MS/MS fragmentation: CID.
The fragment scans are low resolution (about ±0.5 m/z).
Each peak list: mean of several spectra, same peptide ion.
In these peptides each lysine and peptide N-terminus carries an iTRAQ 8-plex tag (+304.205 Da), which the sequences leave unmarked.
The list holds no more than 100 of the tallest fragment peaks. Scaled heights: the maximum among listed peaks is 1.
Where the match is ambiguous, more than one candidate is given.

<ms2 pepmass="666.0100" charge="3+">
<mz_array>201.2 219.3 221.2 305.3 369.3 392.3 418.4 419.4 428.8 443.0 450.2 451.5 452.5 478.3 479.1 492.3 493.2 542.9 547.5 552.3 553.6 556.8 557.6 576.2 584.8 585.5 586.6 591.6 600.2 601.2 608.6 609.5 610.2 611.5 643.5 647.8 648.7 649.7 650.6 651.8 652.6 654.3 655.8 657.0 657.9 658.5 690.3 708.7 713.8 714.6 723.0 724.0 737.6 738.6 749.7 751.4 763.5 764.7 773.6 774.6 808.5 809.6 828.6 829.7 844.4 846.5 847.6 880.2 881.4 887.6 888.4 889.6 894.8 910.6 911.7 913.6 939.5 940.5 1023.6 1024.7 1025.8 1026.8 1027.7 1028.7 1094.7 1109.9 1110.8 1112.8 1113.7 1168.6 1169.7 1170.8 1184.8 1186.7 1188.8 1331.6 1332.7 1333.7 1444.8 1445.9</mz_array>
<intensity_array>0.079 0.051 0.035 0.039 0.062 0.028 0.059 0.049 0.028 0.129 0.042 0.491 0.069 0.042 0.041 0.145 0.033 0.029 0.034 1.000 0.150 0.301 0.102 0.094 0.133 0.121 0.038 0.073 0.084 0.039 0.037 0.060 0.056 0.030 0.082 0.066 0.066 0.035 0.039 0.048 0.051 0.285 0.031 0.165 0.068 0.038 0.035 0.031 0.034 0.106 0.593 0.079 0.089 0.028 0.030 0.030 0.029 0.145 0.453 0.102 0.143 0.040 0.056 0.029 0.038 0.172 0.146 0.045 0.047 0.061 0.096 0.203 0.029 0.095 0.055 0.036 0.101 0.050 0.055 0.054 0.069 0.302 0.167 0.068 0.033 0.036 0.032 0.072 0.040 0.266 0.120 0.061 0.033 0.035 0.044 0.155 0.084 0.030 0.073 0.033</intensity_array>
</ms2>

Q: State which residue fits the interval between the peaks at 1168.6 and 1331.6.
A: The spacing of 163.0 matches tyrosine (Y), whose residue mass is 163.1.

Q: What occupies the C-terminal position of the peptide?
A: K = lysine.

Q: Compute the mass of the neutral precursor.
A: Take the m/z, subtract 1.00728, multiply what remains by 3, and you get 1995.008 Da.

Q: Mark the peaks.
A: 451.5 [y1], 552.3 [y2], 828.6 [y4], 1188.8 [y7], 392.3 [b1], 808.5 [b5], 939.5 [b6], 1168.6 [b8], 584.8 [b8²⁺], 1331.6 [b9], 723.0 [b10²⁺], 773.6 [b11²⁺], 576.2 [b8-H2O²⁺ or b8-NH3²⁺], 452.5 [y1 M+1], 809.6 [b5 M+1], 829.7 [y4 M+1], 940.5 [b6 M+1], 1169.7 [b8 M+1], 1332.7 [b9 M+1]

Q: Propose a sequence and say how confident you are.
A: SSEEAMNDYITK, probability 99%